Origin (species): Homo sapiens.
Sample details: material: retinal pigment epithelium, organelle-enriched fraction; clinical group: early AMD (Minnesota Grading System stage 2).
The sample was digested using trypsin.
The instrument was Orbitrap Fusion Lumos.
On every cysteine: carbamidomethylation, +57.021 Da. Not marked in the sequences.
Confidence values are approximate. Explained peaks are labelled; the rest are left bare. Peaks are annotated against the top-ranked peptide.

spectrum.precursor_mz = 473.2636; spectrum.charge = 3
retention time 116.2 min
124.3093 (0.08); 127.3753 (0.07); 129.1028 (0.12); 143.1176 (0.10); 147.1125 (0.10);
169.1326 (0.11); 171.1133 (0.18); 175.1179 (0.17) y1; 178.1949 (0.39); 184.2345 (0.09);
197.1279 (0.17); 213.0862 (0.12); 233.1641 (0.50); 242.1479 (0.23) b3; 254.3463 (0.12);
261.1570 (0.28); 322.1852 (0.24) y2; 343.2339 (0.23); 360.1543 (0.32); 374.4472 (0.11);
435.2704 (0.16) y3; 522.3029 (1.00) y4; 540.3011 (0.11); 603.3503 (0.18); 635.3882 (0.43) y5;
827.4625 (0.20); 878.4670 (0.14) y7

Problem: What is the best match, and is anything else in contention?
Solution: GALQAVDQLSLFR (secure)

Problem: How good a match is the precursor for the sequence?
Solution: Against the calculated m/z of 473.2648, the error is -2.5 ppm.

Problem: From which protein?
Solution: 2-hydroxyacyl-CoA lyase 2 (ILVBL, A1L0T0), residues 158 to 170.

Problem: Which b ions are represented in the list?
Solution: b3.

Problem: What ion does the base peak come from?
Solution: The ion y4 accounts for m/z 522.3029: the last 4 residues (SLFR), charge 1+.